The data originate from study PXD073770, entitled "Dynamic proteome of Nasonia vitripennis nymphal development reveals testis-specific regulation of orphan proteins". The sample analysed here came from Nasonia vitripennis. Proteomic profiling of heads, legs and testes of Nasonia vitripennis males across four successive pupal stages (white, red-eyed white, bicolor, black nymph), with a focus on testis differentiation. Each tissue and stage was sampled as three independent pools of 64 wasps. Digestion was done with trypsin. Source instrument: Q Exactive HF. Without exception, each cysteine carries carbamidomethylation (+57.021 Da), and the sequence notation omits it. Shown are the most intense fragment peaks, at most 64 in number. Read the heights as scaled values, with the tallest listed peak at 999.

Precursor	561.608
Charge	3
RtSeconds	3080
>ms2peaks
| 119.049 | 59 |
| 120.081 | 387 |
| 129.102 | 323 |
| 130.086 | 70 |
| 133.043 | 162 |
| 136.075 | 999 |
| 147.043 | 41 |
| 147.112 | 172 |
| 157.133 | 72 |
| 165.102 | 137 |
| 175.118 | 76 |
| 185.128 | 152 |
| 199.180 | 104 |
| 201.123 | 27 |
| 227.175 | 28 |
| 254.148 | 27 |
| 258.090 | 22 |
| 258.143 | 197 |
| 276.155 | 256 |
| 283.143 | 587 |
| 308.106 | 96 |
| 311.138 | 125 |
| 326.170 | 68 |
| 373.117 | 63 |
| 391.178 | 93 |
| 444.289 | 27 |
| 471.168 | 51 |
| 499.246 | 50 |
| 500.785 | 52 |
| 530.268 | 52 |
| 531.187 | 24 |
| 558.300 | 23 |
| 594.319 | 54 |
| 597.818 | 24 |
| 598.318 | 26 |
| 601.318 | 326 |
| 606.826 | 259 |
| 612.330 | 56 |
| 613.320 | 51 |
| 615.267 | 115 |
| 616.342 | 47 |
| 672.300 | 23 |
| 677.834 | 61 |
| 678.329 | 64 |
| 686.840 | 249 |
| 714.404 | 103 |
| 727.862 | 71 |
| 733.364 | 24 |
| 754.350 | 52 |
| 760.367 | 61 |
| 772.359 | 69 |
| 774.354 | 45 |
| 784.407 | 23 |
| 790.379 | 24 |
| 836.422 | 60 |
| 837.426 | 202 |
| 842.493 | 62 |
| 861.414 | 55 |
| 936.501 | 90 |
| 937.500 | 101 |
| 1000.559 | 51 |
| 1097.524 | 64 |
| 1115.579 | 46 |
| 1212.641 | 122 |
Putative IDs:
1. YFCPDGTKLPIDEK	99%
Modifications: only the fixed ones
Formula: C76H115N17O24S
Monoisotopic mass: 1681.8022 Da
Bond coverage: 11 of 13
Source protein: Transferrin (A0A7M7QMN1)
Species: Nasonia vitripennis
Measured neutral mass: 1681.802 Da
Residues the ladder does not order: G6-T7, P10-I11
Annotation: 120.081 = immonium F; 129.102 = y1-18; 130.086 = y1-17; 133.043 = immonium C(cam); 136.075 = immonium Y; 147.112 = y1; 258.090 = internal CP; 258.143 = y2-18; 276.155 = y2; 283.143 = a2; 308.106 = internal FC; 311.138 = b2; 326.170 = internal PID; 373.117 = internal CPD; 391.178 = y3; 471.168 = b3; 499.246 = internal PDGTK; 500.785 = y9^2; 558.300 = y10^2; 597.818 = y11-18^2; 598.318 = y11-17^2; 601.318 = y5; 606.826 = y11^2; 612.330 = internal PDGTKL; 677.834 = y12-18^2; 678.329 = y12-17^2; 686.840 = y12^2; 714.404 = y6; 760.367 = y13^2; 842.493 = y7; 1000.559 = y9; 1212.641 = y11